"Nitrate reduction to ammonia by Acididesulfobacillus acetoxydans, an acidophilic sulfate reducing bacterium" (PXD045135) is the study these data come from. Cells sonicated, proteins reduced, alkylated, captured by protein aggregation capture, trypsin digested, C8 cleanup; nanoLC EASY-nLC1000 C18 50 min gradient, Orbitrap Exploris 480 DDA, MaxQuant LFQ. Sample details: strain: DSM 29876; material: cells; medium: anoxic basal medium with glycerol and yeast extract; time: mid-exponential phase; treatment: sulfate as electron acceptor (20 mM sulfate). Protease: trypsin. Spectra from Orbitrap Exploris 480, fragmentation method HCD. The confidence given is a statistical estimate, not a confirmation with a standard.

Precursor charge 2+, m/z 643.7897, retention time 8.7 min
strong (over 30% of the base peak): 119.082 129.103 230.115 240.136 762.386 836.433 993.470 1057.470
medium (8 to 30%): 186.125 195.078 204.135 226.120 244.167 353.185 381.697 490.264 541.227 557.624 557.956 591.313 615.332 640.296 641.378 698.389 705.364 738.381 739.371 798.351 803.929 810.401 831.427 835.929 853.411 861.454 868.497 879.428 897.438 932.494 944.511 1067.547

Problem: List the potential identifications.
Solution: TQGM[Oxidation]DFTSAQGK
Chance of being right: 0.99

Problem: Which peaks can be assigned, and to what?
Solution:
y1-18	129.103
y2-18	186.125
y2	204.135
b2	230.115
y5	490.264
y6	591.313
y7	738.381
y8	853.411
y10-64	993.470
y10	1057.470
Likely also present: EKPQEGEVVAVGPGKM[Oxidation]EK [z=3] - y6 705.364, y7 762.386, y8 861.454, b8 897.438, y9 932.494, b10 1067.547